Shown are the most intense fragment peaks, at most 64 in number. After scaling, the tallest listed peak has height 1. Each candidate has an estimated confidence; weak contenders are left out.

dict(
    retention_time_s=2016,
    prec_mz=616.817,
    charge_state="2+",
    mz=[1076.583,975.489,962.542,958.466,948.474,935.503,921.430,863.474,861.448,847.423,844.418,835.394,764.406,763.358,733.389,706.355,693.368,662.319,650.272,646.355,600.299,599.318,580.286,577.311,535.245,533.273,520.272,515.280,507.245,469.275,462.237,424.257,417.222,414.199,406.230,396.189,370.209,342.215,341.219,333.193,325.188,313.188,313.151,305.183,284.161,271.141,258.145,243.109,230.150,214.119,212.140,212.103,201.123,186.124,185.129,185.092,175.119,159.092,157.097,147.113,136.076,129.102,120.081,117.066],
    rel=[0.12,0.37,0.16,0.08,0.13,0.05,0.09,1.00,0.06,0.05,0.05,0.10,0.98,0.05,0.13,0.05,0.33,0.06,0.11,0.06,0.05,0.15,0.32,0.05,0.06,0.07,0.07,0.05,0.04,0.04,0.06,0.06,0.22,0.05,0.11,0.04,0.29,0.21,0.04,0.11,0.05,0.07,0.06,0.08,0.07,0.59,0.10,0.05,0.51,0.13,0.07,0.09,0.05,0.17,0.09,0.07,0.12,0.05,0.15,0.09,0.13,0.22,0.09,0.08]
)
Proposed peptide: (+57.02)-SLNQSLAEWK
Chance of being right: 0.55
Close rivals: none
Assignments: 147.113 = y1, 333.193 = y2, 462.237 = y3, 533.273 = y4, 646.355 = y5, 733.389 = y6, 861.448 = y7, 975.489 = y8, 258.145 = b2, 129.102 = y1-H2O, 844.418 = y7-NH3, 958.466 = y8-NH3, 117.066 = a1, 230.150 = a2, 159.092 = imm W

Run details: Taxon: Homo sapiens. Flag immunoprecipitation-mass spectrometry was used to find proteins that interact with CDK4, seeking deubiquitinases that control CDK4 stability. HEK-293T cells were transfected with Flag-tagged CDK4 or an empty Flag vector and the anti-Flag pull-downs were compared. Experimental condition: strain: HEK-293T; material: cells; genotype: Flag empty vector; treatment: anti-Flag immunoprecipitation; time: 48 h after transfection; extract: Flag M2-agarose pull-down, SDS-PAGE. Digestion protease: trypsin. Data were collected with HCD fragmentation on Orbitrap Fusion Lumos.